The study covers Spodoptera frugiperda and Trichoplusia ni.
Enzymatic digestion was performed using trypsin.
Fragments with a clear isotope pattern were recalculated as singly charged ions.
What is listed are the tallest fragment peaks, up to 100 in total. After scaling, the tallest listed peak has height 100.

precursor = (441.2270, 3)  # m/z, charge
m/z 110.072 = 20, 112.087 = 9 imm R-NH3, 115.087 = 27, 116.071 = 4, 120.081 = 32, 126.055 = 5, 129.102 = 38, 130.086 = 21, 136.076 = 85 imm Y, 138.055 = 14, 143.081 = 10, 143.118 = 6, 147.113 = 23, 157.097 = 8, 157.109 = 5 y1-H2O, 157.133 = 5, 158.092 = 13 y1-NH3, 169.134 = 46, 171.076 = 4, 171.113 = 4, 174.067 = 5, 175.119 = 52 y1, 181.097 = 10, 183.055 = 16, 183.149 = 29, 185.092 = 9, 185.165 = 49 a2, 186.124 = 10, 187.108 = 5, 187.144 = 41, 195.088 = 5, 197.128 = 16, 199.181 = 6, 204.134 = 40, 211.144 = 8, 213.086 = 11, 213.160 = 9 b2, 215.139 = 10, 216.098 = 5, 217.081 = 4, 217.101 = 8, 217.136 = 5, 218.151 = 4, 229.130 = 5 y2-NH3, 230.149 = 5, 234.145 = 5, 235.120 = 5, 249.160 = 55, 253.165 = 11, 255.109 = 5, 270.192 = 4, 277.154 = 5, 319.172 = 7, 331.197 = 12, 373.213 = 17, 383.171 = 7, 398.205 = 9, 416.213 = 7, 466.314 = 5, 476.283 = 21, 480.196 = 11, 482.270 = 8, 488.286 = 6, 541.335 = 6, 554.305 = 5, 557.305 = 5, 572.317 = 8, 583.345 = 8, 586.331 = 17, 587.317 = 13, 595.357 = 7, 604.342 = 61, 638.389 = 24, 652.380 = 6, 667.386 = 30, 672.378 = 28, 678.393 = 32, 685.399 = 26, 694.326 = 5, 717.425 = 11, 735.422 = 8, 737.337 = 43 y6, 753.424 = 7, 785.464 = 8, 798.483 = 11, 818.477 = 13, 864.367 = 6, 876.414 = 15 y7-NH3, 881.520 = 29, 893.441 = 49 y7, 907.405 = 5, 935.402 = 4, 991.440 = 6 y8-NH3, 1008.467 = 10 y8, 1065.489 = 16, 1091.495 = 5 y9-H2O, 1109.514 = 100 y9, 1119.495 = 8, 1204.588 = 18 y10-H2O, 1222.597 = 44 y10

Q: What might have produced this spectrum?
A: {"VLTDRPC[Carbamidomethyl]YAAR": 0.99}

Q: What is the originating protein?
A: DnaJ homolog dnj-5 (LOC118282389, A0A9R0F314, Spodoptera frugiperda), residues 728 to 738 (other genes whose proteins hold it: 1).

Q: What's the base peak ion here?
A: For m/z 1109.514, the assignment is y9: the last 9 residues (TDRPCYAAR), charge 1+.

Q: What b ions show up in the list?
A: b2.

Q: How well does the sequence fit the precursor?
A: Computed m/z 441.2276, giving -1.3 ppm error.